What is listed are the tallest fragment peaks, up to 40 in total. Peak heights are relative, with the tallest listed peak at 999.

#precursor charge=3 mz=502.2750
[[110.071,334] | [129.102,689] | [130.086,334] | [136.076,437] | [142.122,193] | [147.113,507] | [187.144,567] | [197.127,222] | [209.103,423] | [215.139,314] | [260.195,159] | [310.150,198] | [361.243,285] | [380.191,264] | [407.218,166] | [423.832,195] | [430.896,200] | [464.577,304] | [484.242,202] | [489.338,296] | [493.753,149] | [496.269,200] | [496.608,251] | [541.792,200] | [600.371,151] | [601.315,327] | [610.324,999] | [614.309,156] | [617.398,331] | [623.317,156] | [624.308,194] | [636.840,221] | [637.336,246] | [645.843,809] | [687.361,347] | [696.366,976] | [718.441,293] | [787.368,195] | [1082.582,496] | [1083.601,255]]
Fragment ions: 110.071 -> immonium H; 129.102 -> y1-H2O+; 130.086 -> y1-NH3+; 136.076 -> immonium Y; 147.113 -> y1+; 187.144 -> a2+; 197.127 -> b2-H2O+; 209.103 -> AH internal; 215.139 -> b2+; 260.195 -> y2+; 310.150 -> TAH internal; 361.243 -> y3+; 407.218 -> y10+++; 430.896 -> y11+++; 464.577 -> y12+++; 489.338 -> y4+; 496.269 -> precursor-H2O+++; 496.608 -> precursor-H2O+++ iso1; 541.792 -> y9++; 600.371 -> y5-NH3+; 601.315 -> y10-H2O++; 610.324 -> y10++; 614.309 -> b11-H2O++; 617.398 -> y5+; 623.317 -> b11++; 624.308 -> b6+; 636.840 -> y11-H2O++; 637.336 -> y11-NH3++; 645.843 -> y11++; 687.361 -> y12-H2O++; 696.366 -> y12++; 718.441 -> y6+; 787.368 -> b7+; 1082.582 -> y9+
Interpretation: LTAHSNYTQKTLK, probability 99%
Modified residues: none
Molecular formula: C66H109N19O21
Theoretical neutral mass: 1503.8045 Da
Error: -0.9 ppm
Intensity explained: 91%
Cleavages seen: 11 of 12
Precursor neutral mass: 1503.803 Da
Residues the ladder does not order: S5-N6

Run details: The sample: run type: standard. Fragmentation was carried out by HCD. Sample: chemically synthesised peptides.